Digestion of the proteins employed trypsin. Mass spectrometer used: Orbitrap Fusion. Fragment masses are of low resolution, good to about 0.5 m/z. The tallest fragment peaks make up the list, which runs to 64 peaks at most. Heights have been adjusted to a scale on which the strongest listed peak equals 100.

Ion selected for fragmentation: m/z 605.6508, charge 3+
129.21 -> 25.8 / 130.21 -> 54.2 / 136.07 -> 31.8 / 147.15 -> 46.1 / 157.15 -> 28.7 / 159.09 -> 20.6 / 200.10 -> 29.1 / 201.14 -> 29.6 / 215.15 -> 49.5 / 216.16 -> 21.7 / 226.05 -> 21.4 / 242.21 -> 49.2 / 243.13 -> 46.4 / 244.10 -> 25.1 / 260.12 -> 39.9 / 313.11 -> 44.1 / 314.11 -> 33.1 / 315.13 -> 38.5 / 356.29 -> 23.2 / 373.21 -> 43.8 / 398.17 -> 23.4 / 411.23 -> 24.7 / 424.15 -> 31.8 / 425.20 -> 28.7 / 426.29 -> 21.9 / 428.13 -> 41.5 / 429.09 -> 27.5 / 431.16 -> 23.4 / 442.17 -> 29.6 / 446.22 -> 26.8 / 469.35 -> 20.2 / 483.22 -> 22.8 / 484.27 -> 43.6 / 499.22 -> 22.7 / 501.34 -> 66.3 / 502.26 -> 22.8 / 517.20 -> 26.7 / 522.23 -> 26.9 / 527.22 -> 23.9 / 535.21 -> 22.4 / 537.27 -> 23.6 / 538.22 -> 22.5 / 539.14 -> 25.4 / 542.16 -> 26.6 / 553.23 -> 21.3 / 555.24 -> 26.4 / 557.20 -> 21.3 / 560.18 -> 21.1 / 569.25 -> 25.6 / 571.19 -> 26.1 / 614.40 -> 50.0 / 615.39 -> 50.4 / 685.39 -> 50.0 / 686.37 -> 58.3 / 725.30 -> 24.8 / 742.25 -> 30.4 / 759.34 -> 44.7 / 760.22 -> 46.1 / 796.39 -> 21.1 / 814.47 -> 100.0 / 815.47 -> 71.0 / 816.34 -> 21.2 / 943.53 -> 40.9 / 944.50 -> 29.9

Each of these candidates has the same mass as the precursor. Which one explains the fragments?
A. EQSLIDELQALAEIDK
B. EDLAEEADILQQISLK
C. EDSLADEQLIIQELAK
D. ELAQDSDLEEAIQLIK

Result: D, ELAQDSDLEEAIQLIK. Compare the matched b and y ions: 5 for A, 4 for B, 5 for C and 14 for D.

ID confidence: very high, 99%
What each peak is: {"814.47": "y7", "501.34": "y4", "685.39": "y6", "614.40": "y5", "215.15": "a2", "242.21": "y2-H2O", "147.15": "y1", "759.34": "b7", "373.21": "y3", "943.53": "y8", "260.12": "y2", "424.15": "b4-H2O", "944.50": "y8 isotope", "442.17": "b4", "539.14": "b5-H2O", "502.26": "y4 isotope", "557.20": "b5"}